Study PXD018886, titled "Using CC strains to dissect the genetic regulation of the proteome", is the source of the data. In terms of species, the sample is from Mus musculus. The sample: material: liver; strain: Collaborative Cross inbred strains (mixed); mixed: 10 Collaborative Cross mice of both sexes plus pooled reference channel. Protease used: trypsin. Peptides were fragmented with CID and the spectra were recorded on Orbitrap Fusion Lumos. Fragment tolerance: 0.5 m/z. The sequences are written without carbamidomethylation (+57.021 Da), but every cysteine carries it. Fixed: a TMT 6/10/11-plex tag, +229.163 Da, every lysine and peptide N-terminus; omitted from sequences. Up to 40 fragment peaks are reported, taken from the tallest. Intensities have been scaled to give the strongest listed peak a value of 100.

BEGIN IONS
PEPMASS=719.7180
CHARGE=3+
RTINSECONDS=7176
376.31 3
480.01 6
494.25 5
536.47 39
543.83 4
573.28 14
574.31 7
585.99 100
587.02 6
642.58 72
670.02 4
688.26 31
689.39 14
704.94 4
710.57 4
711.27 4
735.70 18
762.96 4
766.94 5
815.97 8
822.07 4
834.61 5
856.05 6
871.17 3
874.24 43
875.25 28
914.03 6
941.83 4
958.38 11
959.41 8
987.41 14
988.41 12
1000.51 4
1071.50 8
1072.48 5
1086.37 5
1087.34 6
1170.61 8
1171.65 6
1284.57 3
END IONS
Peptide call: IAVGSDADIVIWDPEATR
Confidence: 0.90
PTMs: only the fixed ones | Molecular formula: C93[13C]4H154N23[15N]O31 | Calculated monoisotopic mass: 2156.1316 Da | Error: +0.2 ppm | Share of listed intensity explained: 81% | Cleavages seen: 6 of 17 | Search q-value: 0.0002 | Protein's organism: Mus musculus
Annotation:
b_10++: 585.99
b_11++: 642.58
y_7: 874.24
b_9++: 536.47
y_6: 688.26
y_7 13C: 875.25
b_12++: 735.70
y_5: 573.28
y_6 13C: 689.39
y_8: 987.41
b_8: 958.38
b_9: 1071.50
b_8 13C: 959.41
b_10: 1170.61
y_5 13C: 574.31
b_10 13C: 1171.65
b_9 13C: 1072.48
y_9: 1086.37
y_8++: 494.25
y_9++: 543.83